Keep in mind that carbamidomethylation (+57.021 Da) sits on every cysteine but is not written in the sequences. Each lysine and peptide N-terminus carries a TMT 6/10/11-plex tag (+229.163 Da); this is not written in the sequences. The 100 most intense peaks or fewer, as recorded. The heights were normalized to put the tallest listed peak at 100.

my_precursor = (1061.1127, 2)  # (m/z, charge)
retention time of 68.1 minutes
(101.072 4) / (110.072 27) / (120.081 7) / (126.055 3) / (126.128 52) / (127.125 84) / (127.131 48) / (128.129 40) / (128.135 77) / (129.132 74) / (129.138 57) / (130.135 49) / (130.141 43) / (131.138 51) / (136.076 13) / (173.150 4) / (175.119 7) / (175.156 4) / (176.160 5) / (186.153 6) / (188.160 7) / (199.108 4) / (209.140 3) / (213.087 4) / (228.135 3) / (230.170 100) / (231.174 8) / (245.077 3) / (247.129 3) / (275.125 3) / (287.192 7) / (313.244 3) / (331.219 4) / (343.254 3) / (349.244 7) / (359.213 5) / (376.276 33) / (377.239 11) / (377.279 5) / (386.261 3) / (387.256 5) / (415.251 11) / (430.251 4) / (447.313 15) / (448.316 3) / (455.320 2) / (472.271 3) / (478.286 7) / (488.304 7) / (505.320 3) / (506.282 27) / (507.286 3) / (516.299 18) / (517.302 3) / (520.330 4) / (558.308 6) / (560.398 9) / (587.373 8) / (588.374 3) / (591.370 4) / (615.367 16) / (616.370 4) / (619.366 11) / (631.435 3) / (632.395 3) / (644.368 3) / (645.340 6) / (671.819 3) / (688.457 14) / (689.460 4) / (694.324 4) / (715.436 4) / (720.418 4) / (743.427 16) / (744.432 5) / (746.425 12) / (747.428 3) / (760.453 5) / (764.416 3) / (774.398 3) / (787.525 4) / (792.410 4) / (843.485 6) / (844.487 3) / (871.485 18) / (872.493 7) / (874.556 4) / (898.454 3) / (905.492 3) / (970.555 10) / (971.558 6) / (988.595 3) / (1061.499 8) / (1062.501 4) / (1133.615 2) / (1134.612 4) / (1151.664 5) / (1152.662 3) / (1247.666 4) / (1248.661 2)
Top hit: GQTVQQVYNSVGALAK (confidence 99%)
Modified residues: only the fixed ones | Formula: C88[13C]8H159N23[15N]2O28 | Calculated mass: 2120.1995 Da | Share of listed intensity explained: 78% | Neutral mass: 2120.211 Da
Matched peaks: 101.072 [imm(Q)]; 126.128 [reporter]; 127.125 [reporter]; 127.131 [reporter]; 128.129 [reporter]; 128.135 [reporter]; 129.132 [reporter]; 129.138 [reporter]; 130.135 [reporter]; 130.141 [reporter]; 131.138 [reporter]; 136.076 [imm(Y)]; 228.135 [internal VGA]; 230.170 [whole tag]; 231.174 [whole tag iso1]; 287.192 [b1]; 376.276 [y1]; 377.279 [y1 iso1]; 387.256 [a2]; 415.251 [b2]; 447.313 [y2]; 448.316 [y2 iso1]; 488.304 [a3]; 516.299 [b3]; 517.302 [b3 iso1]; 560.398 [y3]; 587.373 [a4]; 588.374 [a4 iso1]; 615.367 [b4]; 616.370 [b4 iso1]; 631.435 [y4]; 688.457 [y5]; 689.460 [y5 iso1]; 715.436 [a5]; 743.427 [b5]; 744.432 [b5 iso1]; 787.525 [y6]; 843.485 [a6]; 844.487 [a6 iso1]; 871.485 [b6]; 872.493 [b6 iso1]; 874.556 [y7]; 970.555 [b7]; 971.558 [b7 iso1]; 988.595 [y8]; 1133.615 [b8]; 1151.664 [y9]; 1152.662 [y9 iso1]; 1247.666 [b9]; 1248.661 [b9 iso1]

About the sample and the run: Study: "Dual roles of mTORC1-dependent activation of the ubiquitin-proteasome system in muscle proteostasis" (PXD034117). Sample from Mus musculus. Recorded for this sample: material: skeletal muscle. Cleaved with trypsin. Tandem mass spectra were obtained on Q Exactive HF.